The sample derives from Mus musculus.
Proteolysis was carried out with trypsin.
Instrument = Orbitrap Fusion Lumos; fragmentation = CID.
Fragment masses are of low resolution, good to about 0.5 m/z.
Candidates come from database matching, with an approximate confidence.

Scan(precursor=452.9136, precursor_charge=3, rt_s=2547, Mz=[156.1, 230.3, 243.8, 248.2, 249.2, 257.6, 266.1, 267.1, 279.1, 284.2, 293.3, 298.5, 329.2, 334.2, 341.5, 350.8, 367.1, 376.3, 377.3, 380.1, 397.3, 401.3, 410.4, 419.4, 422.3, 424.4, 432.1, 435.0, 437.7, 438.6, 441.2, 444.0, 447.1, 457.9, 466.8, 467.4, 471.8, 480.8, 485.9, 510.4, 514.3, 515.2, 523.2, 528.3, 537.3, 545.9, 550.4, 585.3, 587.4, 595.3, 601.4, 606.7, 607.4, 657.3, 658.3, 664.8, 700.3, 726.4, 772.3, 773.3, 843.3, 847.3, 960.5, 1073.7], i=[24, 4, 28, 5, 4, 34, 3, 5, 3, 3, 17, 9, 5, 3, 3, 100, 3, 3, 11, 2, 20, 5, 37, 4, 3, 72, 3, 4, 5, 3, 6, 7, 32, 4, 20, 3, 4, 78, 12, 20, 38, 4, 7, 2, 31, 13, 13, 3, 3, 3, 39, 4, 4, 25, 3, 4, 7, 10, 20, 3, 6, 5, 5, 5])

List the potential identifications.
  [TMT6plex]-FHADFLLQH 99%

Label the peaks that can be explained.
156.1: y1+ | 284.2: y2+ | 397.3: y3+ | 510.4: y4+ | 657.3: y5+ | 329.2: y5++ | 772.3: y6+ | 843.3: y7+ | 422.3: y7++ | 377.3: b1+ | 514.3: b2+ | 257.6: b2++ | 585.3: b3+ | 293.3: b3++ | 700.3: b4+ | 350.8: b4++ | 424.4: b5++ | 960.5: b6+ | 480.8: b6++ | 1073.7: b7+ | 537.3: b7++ | 601.4: b8++ | 266.1: y2-H2O+ | 267.1: y2-NH3+ | 380.1: y3-NH3+ | 447.1: parent-H2O+++ | 515.2: b2+ M+1 | 658.3: y5+ M+1 | 773.3: y6+ M+1

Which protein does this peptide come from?
Serine hydrolase BPHL (Bphl, Q8R164), residues 250 to 258.

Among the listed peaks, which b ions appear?
b1, b2, b3, b4, b5, b6, b7 and b8.